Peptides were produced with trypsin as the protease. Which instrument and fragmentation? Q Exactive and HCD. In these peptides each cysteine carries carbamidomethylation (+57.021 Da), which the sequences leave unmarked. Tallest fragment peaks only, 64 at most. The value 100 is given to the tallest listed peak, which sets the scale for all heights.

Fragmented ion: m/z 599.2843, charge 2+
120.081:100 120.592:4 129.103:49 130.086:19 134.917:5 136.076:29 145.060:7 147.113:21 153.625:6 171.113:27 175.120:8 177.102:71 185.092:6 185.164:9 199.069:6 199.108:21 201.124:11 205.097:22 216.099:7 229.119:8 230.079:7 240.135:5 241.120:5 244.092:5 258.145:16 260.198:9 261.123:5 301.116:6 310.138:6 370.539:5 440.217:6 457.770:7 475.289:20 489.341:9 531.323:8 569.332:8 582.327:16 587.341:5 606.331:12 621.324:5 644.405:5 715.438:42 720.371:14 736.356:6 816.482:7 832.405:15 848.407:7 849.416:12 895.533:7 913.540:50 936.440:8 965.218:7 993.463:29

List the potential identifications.
GFGSENMSQIK
Match probability: 99%

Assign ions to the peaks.
- 120.08: imm. F
- 129.10: y1-H2O
- 130.09: y1-NH3
- 145.06: internal GS
- 147.11: y1
- 177.10: a2
- 205.10: b2
- 216.10: internal SQ
- 244.09: internal EN
- 260.20: y2
- 475.29: y4
- 606.33: y5
- 720.37: y6
- 849.42: y7
- 936.44: y8
- 993.46: y9